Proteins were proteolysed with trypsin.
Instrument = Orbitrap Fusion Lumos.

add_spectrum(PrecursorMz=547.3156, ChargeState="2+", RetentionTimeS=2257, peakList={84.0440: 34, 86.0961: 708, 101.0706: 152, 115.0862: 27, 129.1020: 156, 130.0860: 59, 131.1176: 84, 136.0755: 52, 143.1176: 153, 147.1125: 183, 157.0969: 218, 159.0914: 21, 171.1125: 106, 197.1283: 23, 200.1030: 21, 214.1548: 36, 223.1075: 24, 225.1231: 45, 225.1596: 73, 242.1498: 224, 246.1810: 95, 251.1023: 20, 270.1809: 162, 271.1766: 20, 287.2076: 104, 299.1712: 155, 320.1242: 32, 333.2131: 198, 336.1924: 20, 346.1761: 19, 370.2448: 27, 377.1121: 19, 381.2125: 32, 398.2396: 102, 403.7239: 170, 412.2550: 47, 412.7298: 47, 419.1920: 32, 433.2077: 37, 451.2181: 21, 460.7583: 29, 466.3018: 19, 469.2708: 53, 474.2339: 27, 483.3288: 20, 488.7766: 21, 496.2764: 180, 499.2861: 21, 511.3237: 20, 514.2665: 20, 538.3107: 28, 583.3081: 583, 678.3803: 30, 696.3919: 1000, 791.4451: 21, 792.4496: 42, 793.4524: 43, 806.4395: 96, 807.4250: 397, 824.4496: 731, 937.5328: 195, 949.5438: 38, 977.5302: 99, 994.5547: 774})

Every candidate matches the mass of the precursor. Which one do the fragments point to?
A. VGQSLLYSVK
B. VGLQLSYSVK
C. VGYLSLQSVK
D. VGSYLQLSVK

The answer is B, VGLQLSYSVK. The b and y ions that match come to 8 for A, 15 for B, 7 for C and 7 for D.

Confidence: confident, 99%
Peak annotations:
m/z 84.0440: immonium Q-NH3
m/z 86.0961: immonium L/I
m/z 101.0706: immonium Q
m/z 129.1020: a2
m/z 130.0860: y1-NH3
m/z 136.0755: immonium Y
m/z 143.1176: int(GL-CO)
m/z 147.1125: y1
m/z 157.0969: b2
m/z 171.1125: int(GL)
m/z 214.1548: int(LQ-CO)
m/z 223.1075: int(SY-CO)
m/z 242.1498: int(LQ)
m/z 246.1810: y2
m/z 251.1023: int(SY)
m/z 270.1809: b3
m/z 299.1712: int(GLQ)
m/z 333.2131: y3
m/z 370.2448: a4
m/z 381.2125: b4-NH3
m/z 398.2396: b4
m/z 403.7239: y7-H2O^2+
m/z 412.2550: int(GLQL)
m/z 412.7298: y7^2+
m/z 451.2181: int(LSYS)
m/z 460.7583: y8-NH3^2+
m/z 469.2708: y8^2+
m/z 483.3288: a5
m/z 488.7766: y9-H2O^2+
m/z 496.2764: y4
m/z 511.3237: b5
m/z 538.3107: precursor-H2O^2+
m/z 583.3081: y5
m/z 678.3803: y6-H2O
m/z 696.3919: y6
m/z 806.4395: y7-H2O
m/z 807.4250: y7-NH3
m/z 824.4496: y7
m/z 937.5328: y8
m/z 977.5302: y9-NH3
m/z 994.5547: y9